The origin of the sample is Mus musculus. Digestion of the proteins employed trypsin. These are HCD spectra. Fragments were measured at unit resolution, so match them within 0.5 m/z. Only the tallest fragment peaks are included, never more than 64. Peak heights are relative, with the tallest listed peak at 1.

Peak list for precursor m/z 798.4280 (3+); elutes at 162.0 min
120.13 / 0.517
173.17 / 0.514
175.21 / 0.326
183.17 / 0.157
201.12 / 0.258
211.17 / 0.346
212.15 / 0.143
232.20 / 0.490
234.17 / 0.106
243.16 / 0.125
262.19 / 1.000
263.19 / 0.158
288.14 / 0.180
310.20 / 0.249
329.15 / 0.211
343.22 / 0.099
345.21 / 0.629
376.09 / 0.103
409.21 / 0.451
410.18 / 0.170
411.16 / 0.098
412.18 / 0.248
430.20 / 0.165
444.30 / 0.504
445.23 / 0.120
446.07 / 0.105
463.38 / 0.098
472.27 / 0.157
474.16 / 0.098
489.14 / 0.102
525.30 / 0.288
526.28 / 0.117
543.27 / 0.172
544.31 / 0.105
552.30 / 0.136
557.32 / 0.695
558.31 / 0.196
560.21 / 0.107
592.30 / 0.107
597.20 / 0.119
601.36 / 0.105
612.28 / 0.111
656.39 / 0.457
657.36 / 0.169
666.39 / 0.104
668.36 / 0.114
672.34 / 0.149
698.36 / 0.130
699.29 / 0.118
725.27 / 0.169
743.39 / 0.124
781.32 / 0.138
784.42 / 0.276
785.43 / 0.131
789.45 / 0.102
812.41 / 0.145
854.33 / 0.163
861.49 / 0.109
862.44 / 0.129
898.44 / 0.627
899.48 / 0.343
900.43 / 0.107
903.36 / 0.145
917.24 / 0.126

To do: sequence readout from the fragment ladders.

The precursor's neutral mass is 2392.262 Da, given m/z 798.4280 and charge 3+.

Starting from water plus a proton (19.018), the y series reads from the C-terminus:
y1 175.21: +156.19 = R
y2 232.20: +56.99 = G
y3 345.21: +113.01 = L/I
y4 444.30: +99.09 = V
y5 557.32: +113.02 = L/I
y6 656.39: +99.07 = V
y7 784.42: +128.03 = K/Q
y8 898.44: +114.02 = N
Taking the last y ion from MH+ leaves 1494.83 = an unresolved gap

Reading from the N-terminal end, the b series starts at a proton (1.007):
b2 201.12: +200.11 = a gap consistent with A + E, or L/I + S, or T + V
b3 329.15: +128.03 = K/Q
b4 430.20: +101.05 = T
b5 543.27: +113.07 = L/I
b6 672.34: +129.07 = E
b7 743.39: +71.05 = A
b8 903.36: +159.97 = C(+57.02)

Across the two ladders, b 903.36 to the complement of y 898.44: 592.48 = an unresolved gap

Putting the steps together: {200.11}(K/Q)TLEAC(cam){592.48}N(K/Q)VLVLGR. This is not a full sequence. L is written for L/I.

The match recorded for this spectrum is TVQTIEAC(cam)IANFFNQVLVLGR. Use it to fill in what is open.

200.11 Da is TV, whose residues add up to 200.116.
592.48 Da is IANFF, whose residues add up to 592.301.
Peptide mass: 2392.257 Da (calculated).

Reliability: 0.99
Labelled peaks:
175.21 → y1+
232.20 → y2+
345.21 → y3+
444.30 → y4+
557.32 → y5+
656.39 → y6+
784.42 → y7+
898.44 → y8+
861.49 → y15++
201.12 → b2+
329.15 → b3+
430.20 → b4+
543.27 → b5+
672.34 → b6+
743.39 → b7+
903.36 → b8+
601.36 → b11++
412.18 → b4-H2O+
525.30 → b5-H2O+
592.30 → b11-H2O++
173.17 → a2+ or y3++
120.13 → imm F
445.23 → y4+ 13C
558.31 → y5+ 13C
657.36 → y6+ 13C
785.43 → y7+ 13C
899.48 → y8+ 13C